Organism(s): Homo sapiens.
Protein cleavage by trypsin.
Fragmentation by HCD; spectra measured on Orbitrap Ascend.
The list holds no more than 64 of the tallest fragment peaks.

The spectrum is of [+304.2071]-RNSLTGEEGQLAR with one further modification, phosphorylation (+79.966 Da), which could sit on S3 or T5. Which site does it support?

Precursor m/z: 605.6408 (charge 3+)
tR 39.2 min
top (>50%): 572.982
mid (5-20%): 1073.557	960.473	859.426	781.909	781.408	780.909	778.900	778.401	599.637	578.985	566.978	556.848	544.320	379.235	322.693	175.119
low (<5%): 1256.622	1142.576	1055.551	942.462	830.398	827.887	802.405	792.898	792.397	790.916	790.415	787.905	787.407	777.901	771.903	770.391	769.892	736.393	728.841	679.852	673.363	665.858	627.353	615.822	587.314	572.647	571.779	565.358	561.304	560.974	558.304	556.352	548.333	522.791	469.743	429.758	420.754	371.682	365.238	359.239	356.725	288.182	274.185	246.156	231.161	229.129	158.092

Result: site S3, [+304.2071]-RNS[+79.9663]LTGEEGQLAR. Placement on S3 fits b3++ at 371.682, y9 at 960.473 and y10 at 1073.557; placement on T5 does not.

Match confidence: 99%
What each peak is:
572.98 → prec-H3PO4+++
322.69 → b3-H3PO4++
859.43 → y8
960.47 → y9
175.12 → y1
599.64 → prec-H2O+++
544.32 → y5
1073.56 → y10
379.24 → b4-H3PO4++
673.36 → y6
679.85 → b10-H3PO4++
728.84 → b10++
469.74 → b5-H2O++
736.39 → b11-H3PO4++
802.41 → y7
231.16 → b1++
158.09 → y1-NH3
1142.58 → y11-H3PO4
229.13 → y2-NH3
371.68 → b3++
587.31 → b8-H3PO4++
1256.62 → y12-H3PO4
522.79 → b7-H3PO4++
288.18 → b2++
246.16 → y2
942.46 → y9-H2O
571.78 → b7++
1055.55 → y10-H2O
429.76 → b5-H3PO4++
359.24 → y3
615.82 → b9-H3PO4++